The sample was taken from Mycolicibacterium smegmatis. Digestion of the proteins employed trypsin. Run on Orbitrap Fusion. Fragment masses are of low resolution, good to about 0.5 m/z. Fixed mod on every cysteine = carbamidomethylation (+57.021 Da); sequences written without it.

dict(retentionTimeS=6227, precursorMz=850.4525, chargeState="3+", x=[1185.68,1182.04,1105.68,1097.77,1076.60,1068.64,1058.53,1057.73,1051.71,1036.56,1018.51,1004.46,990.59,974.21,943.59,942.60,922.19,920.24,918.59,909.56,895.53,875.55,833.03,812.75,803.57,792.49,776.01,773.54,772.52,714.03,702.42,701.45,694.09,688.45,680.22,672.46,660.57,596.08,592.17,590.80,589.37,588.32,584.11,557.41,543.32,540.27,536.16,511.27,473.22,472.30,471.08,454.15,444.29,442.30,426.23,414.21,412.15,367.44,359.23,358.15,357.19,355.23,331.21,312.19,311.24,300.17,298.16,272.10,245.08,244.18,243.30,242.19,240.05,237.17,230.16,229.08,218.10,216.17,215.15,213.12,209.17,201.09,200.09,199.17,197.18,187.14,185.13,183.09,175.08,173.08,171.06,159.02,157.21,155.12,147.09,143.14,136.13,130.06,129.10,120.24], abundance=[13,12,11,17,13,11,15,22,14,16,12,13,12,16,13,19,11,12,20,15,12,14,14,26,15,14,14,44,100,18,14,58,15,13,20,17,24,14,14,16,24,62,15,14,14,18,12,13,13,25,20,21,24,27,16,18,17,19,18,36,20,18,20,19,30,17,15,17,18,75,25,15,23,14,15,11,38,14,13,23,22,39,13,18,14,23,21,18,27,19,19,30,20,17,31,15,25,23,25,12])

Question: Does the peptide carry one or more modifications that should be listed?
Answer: No, none.

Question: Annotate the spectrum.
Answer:
129.10 → y1-H2O
147.09 → y1
201.09 → y2-NH3
218.10 → y2
244.18 → b3
331.21 → y3
357.19 → b4
444.29 → y4
454.15 → b5-H2O
588.32 → y6
589.37 → y6 isotope
701.45 → y7
702.42 → y7 isotope
772.52 → y8
773.54 → y8 isotope
812.75 → y17++ or y24+++
833.03 → b17++
918.59 → y19++
942.60 → y10
943.59 → y10 isotope
1057.73 → y11
1058.53 → y11 isotope
1185.68 → y13

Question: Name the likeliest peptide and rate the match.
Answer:
  GGELDLEIVHATEGADGIALGSLLAK, secure, 99%